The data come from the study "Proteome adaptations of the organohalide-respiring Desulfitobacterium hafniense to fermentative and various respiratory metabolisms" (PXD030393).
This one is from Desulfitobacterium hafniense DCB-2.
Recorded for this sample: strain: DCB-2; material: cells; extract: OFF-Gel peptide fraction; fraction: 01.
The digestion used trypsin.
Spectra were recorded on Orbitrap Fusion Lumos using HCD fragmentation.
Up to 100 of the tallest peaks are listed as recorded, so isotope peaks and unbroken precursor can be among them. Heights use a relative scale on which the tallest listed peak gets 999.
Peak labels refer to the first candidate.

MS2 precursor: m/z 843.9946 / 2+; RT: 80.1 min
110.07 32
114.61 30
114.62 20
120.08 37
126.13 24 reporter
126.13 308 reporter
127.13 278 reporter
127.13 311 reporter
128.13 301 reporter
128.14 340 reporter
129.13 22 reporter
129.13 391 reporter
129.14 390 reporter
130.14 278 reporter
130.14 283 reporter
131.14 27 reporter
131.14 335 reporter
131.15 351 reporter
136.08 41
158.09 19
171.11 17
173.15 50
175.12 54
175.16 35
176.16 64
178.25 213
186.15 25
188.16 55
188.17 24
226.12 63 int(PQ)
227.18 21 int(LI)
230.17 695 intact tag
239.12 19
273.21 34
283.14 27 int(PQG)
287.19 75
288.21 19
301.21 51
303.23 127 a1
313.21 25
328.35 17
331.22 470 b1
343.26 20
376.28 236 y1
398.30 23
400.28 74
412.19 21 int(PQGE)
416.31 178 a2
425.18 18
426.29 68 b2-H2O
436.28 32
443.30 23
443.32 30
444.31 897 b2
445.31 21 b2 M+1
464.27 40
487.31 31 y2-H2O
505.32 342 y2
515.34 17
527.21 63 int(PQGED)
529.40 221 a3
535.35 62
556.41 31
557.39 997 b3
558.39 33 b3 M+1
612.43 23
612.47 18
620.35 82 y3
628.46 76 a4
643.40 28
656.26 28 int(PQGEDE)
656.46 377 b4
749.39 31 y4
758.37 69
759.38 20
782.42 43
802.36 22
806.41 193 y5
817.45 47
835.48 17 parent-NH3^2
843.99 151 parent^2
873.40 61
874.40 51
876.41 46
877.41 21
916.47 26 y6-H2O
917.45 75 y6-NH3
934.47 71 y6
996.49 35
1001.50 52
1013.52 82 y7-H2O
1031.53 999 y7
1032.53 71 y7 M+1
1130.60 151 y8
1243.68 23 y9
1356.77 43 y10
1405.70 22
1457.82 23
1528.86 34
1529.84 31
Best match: [TMT6plex]-TLIVPQGEDEK[TMT6plex] - high, 99%
PTMs: a TMT 6/10/11-plex tag on the N-terminus and a TMT 6/10/11-plex tag on K11 | Molecular formula: C69[13C]8H129N15[15N]2O24 | Theoretical neutral mass: 1685.9605 Da | Error: +8.4 ppm | Matched intensity: 84% | From protein: 3-dehydroquinate synthase (aroB, B8FQ90) | Taxon: Desulfitobacterium hafniense | Peptide ends: one end was not made by the enzyme